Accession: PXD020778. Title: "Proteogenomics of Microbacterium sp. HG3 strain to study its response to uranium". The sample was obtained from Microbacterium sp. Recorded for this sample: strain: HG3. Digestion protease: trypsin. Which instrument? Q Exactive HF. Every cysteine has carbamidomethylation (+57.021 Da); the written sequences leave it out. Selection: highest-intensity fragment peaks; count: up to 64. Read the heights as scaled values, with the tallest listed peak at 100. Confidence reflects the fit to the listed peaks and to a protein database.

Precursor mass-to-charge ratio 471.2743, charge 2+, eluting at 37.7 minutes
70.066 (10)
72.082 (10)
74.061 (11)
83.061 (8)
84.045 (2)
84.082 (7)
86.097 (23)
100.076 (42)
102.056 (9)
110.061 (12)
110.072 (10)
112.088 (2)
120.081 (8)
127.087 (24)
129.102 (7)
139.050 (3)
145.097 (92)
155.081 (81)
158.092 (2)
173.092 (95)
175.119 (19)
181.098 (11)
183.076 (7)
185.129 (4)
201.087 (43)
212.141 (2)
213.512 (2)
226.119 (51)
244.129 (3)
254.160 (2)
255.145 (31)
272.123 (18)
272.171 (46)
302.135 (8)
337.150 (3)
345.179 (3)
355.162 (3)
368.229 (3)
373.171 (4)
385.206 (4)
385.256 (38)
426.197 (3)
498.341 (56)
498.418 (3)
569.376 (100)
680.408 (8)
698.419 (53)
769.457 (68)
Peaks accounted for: 175.119 is y1 +R | 272.171 is y2 +P | 385.256 is y3 +L | 498.341 is y4 +L | 569.376 is y5 +A | 698.419 is y6 +E | 769.457 is y7 +A | 173.092 is b2 +AT | 244.129 is b3 +A | 373.171 is b4 +E | 158.092 is y1-NH3 | 254.160 is y2-H2O | 255.145 is y2-NH3 | 368.229 is y3-NH3 | 680.408 is y6-H2O | 155.081 is b2-H2O | 226.119 is b3-H2O | 355.162 is b4-H2O | 426.197 is b5-H2O | 145.097 is a2 | 345.179 is a4 | 183.076 is internal-AE-H2O | 185.129 is internal-AL | 201.087 is internal-AE | 272.123 is internal-AEA | 302.135 is internal-TAE | 385.206 is internal-AEAL | 70.066 is Imm-P | 74.061 is Imm-T | 84.045 is Imm-E-H2O | 86.097 is Imm-L/I | 102.056 is Imm-E | 112.088 is Imm-R-NH3
First choice: ATAEALLPR (very strong, 99%)
Modified residues: none | Precursor error: -0.1 ppm | Cleavages seen: 7 of 8 | Residues whose order the peaks leave open: A1-T2